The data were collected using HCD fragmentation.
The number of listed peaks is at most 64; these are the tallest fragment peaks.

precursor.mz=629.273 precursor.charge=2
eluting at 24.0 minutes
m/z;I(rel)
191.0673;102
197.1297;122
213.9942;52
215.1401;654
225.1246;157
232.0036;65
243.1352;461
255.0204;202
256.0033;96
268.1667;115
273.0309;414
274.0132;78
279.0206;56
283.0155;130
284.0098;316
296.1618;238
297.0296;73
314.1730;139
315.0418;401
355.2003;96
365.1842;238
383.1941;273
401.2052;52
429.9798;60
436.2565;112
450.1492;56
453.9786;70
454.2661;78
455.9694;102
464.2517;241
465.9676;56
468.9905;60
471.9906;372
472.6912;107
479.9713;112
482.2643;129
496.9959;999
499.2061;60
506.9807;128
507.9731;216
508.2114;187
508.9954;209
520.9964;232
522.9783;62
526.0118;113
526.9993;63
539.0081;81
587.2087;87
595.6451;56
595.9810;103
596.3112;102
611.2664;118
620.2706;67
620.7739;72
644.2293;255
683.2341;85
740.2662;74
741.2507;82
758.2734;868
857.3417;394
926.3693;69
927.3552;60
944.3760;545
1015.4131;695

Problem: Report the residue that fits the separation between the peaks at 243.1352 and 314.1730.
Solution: The gap equals 71.0378 and corresponds to alanine (A), which has a residue mass of 71.0371.

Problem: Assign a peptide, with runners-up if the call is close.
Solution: {"ELASVNGHSGDDG": 0.99}

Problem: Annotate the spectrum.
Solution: y2 191.0673, a2 215.1401, b2-H2O 225.1246, b2 243.1352, b3-H2O 296.1618, b3 314.1730, b4-H2O 383.1941, b4 401.2052, y5 450.1492, y10++ 472.6912, b5-H2O 482.2643, y11-H2O++ 499.2061, y11++ 508.2114, y6 587.2087, b6-H2O 596.3112, precursor-H2O++ 620.2706, precursor-H2O++ isotope 620.7739, y7 644.2293, y8-H2O 740.2662, y8-NH3 741.2507, y8 758.2734, y9 857.3417, y10-H2O 926.3693, y10-NH3 927.3552, y10 944.3760, y11 1015.4131

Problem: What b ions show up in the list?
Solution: b2, b3 and b4.

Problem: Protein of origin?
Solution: Pre-mRNA-processing factor 39 (PRPF39, Q86UA1), residues 271 to 283.